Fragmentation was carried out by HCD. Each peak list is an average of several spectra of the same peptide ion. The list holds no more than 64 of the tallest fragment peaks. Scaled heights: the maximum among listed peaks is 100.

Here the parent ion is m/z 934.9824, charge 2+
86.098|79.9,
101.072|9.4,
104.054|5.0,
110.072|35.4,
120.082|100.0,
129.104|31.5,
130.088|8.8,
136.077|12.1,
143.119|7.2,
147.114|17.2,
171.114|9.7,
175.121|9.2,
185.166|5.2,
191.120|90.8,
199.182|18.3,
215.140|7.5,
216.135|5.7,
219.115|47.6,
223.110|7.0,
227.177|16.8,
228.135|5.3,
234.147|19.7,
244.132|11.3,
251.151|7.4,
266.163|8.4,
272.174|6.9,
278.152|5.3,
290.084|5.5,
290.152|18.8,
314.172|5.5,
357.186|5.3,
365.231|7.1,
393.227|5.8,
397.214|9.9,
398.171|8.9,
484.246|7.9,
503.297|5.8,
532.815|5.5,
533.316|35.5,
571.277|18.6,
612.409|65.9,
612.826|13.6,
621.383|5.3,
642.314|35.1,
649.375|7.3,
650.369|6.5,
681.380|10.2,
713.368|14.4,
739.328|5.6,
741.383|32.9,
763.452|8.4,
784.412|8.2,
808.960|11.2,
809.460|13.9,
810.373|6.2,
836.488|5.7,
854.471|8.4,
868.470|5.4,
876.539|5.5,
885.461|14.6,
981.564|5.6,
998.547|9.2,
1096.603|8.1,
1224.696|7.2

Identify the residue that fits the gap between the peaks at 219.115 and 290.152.
Measured gap 71.037 versus residue mass 71.037: a match to alanine (A).

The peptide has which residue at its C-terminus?
Lysine, written K.

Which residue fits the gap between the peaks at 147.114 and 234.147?
The peaks are 87.033 apart, matching serine (S) with residue mass 87.032.

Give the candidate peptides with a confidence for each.
AFAAM[Oxidation]HKELIVASSYSK [firm]

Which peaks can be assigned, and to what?
- 120.082: imm(F)
- 191.120: a2
- 86.098: imm(L/I)
- 219.115: b2
- 110.072: imm(H)
- 642.314: y6
- 741.383: y7
- 129.104: y1-H2O
- 234.147: y2
- 290.152: b3
- 571.277: y5
- 199.182: internal-LI-CO
- 147.114: y1
- 227.177: internal-LI
- 136.077: imm(Y)
- 681.380: y12(2+)
- 397.214: y3
- 171.114: internal-VA
- 130.088: y1-NH3
- 266.163: internal-HK
- 854.471: y8
- 1096.603: y10
- 484.246: y4
- 143.119: internal-VA-CO
- 1224.696: y11
- 216.135: y2-H2O
- 104.054: imm(M)